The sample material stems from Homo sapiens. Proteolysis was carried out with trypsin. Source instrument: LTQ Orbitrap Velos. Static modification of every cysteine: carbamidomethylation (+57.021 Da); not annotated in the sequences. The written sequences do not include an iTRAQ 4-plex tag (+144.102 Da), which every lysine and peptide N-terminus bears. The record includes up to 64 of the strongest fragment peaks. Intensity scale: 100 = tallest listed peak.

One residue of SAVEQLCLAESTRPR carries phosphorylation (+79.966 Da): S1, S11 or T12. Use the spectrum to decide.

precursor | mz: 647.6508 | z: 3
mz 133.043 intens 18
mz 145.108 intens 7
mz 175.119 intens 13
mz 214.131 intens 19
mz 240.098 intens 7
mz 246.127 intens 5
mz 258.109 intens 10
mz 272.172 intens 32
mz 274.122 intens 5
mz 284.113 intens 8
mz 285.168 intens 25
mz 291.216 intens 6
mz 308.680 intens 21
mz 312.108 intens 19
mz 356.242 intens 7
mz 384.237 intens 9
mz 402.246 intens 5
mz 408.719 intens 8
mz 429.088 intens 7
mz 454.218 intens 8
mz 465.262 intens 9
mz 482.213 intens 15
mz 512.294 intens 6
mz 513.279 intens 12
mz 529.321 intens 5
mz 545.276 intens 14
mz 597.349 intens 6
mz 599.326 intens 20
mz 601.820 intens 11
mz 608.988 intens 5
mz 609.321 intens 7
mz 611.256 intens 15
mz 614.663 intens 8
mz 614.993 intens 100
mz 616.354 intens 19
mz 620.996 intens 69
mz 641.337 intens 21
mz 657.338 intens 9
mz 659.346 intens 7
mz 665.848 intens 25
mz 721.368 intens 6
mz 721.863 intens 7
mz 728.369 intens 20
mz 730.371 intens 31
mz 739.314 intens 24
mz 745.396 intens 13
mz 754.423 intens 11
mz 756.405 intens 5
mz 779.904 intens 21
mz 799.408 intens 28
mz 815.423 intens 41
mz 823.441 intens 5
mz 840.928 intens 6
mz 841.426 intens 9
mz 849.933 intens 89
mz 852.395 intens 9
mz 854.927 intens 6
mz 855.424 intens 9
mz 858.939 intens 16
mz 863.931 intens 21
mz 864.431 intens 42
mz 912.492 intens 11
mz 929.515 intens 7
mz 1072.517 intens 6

There is a fit between y11 2+ at 665.848, y12 2+ at 730.371 and y14 2+ at 815.423 and S1, and none between y11 2+ at 665.848, y12 2+ at 730.371 and y14 2+ at 815.423 and S11. A modification at S1 accounts for y11 2+ at 665.848, y12 2+ at 730.371 and y14 2+ at 815.423, whereas one at T12 does not. The site is S1: S[Phospho]AVEQLCLAESTRPR.

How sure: 99%
Assigned peaks: {"175.119": "y1", "272.172": "y2", "529.321": "y4", "616.354": "y5", "308.680": "y5 2+", "745.396": "y6", "408.719": "y7 2+", "929.515": "y8", "465.262": "y8 2+", "545.276": "y9 2+", "601.820": "y10 2+", "665.848": "y11 2+", "730.371": "y12 2+", "779.904": "y13 2+", "815.423": "y14 2+", "312.108": "b1", "482.213": "b3", "611.256": "b4", "739.314": "b5", "852.395": "b6", "512.294": "y4-NH3", "599.326": "y5-NH3", "728.369": "y6-NH3", "799.408": "y7-NH3", "912.492": "y8-NH3", "1072.517": "y9-NH3", "657.338": "y11-NH3 2+", "721.368": "y12-H2O 2+", "721.863": "y12-NH3 2+", "285.168": "b2-H3PO4", "384.237": "b3-H3PO4", "513.279": "b4-H3PO4", "641.337": "b5-H3PO4", "754.423": "b6-H3PO4", "284.113": "a1", "454.218": "a3", "614.993": "p-H3PO4 3+", "240.098": "int EQ-H2O", "246.127": "int LC-CO", "258.109": "int EQ", "274.122": "int LC", "133.043": "imm C(cam)", "145.108": "whole tag"}